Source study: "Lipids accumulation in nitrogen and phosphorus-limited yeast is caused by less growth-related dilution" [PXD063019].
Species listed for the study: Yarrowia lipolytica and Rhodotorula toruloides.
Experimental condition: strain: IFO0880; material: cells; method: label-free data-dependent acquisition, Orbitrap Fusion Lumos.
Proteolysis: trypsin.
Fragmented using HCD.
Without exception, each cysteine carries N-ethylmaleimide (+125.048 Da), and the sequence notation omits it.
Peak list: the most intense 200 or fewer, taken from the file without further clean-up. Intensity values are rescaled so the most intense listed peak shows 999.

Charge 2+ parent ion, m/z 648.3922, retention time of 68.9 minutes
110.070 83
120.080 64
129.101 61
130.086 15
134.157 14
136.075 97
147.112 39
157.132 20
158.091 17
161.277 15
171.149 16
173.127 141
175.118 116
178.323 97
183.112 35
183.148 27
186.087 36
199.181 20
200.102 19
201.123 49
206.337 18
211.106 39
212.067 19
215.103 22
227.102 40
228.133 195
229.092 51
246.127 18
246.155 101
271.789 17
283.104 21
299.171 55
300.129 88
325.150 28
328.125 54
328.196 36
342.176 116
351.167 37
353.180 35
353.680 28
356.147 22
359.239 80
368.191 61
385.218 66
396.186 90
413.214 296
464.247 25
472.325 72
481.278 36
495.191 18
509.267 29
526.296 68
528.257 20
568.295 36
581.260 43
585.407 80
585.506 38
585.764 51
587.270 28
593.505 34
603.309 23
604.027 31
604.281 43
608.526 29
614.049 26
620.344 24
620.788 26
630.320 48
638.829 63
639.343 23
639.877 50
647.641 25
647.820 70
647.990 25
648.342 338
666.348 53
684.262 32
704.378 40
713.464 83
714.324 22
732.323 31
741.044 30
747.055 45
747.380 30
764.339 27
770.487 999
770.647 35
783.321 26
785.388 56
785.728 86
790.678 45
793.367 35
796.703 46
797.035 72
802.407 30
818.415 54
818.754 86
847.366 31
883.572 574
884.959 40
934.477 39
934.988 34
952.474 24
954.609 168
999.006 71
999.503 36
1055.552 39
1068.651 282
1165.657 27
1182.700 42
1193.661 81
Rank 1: INNAIGQILIAR
Estimated probability: 99%
Precursor error: -1.8 ppm; Intensity explained: 51%; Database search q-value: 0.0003
Fragment ions: y1-NH3 = 158.091; y1 = 175.118; int NA = 186.087; b2-NH3 = 211.106; b2 = 228.133; int NN = 229.092; y2 = 246.155; int NAI = 299.171; int NNA = 300.129; b3-NH3 = 325.150; b3 = 342.176; y3 = 359.239; a4 = 385.218; b4-NH3 = 396.186; b4 = 413.214; y4 = 472.325; b5-NH3 = 509.267; b5 = 526.296; y5 = 585.407; prec-NH3++ = 639.877; y6 = 713.464; y7 = 770.487; y8 = 883.572; y9 = 954.609; y10 = 1068.651; y11-NH3 = 1165.657; y11 = 1182.700